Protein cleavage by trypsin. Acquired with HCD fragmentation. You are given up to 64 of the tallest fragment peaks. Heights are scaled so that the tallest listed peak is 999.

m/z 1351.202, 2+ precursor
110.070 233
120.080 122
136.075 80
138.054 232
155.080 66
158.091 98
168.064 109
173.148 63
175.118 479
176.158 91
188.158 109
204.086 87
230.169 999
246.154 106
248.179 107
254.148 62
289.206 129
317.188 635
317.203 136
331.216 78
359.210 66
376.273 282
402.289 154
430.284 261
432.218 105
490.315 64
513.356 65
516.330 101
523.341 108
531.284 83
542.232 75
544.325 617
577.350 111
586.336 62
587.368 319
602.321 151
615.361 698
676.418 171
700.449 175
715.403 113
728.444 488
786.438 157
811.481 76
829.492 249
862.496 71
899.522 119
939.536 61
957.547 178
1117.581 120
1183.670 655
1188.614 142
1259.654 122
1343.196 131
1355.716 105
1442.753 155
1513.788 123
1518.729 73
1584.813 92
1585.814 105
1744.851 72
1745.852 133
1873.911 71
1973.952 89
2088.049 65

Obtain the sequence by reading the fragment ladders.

The precursor has m/z 1351.202 and charge 2+, which gives a neutral mass of 2700.389 Da.

Here is the y series, read from the C-terminus and starting from water plus a proton (19.018):
y1 175.118: +156.100 = R
y2 246.154: +71.036 = A
y3 317.188: +71.034 = A
y4 432.218: +115.030 = D
y5 531.284: +99.066 = V
y6 602.321: +71.037 = A
y7 715.403: +113.082 = L/I
y8 786.438: +71.035 = A
y9 899.522: +113.084 = L/I
y? 1183.670: +284.148 = a mass that would fit Q + R
y? 1355.716: +172.046 = a mass that would fit D + G
y? 1442.753: +87.037 = S
y? 1513.788: +71.035 = A
y? 1584.813: +71.025 = A
y? 1744.851: +160.038 = C(+57.02)
y? 1973.952: +229.101 = a mass that would fit Q + T
Subtracting the last y ion from MH+: 727.44 = a gap that this step does not resolve

b ions: N-terminus first, starting mass one proton (1.007):
b1 317.203: +316.196 = S with the terminal +229.16
b2 430.284: +113.081 = L/I
b3 544.325: +114.041 = N
b4 615.361: +71.036 = A
b5 728.444: +113.083 = L/I
b6 829.492: +101.048 = T
b7 957.547: +128.055 = Q
b8 1117.581: +160.034 = C(+57.02)
b9 1188.614: +71.033 = A
b10 1259.654: +71.040 = A
b? 1518.729: +259.075 = a gap that this step does not resolve

Result: [TMT6plex]-SLNALTQC[Carbamidomethyl]AAS{172.046}{284.148}LALAVDAAR, incomplete where a mass is shown. L is written for L/I.

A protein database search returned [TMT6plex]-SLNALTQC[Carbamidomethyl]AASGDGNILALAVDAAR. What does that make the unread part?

172.046 Da is GD, whose residues add up to 172.048.
284.148 Da is GNI, whose residues add up to 284.148.
Calculated mass 2700.407 Da; observed 2700.389 Da.

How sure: secure
Identified fragments: y1-NH3 at 158.091; y1 at 175.118; intact tag at 230.169; y2 at 246.154; a1 at 289.206; y3 at 317.188; b1 at 317.203; a2 at 402.289; b2 at 430.284; y4 at 432.218; a3 at 516.330; y5 at 531.284; b3 at 544.325; a4 at 587.368; y6 at 602.321; b4 at 615.361; a5 at 700.449; y7 at 715.403; b5 at 728.444; y8 at 786.438; b6-H2O at 811.481; b6 at 829.492; y9 at 899.522; b7-H2O at 939.536; b7 at 957.547; b8 at 1117.581; y12 at 1183.670; b9 at 1188.614; b10 at 1259.654; y14 at 1355.716; y15 at 1442.753; y16 at 1513.788; b13 at 1518.729; y17 at 1584.813; y17 isotope at 1585.814; y18 at 1744.851; y18 isotope at 1745.852; y20 at 1973.952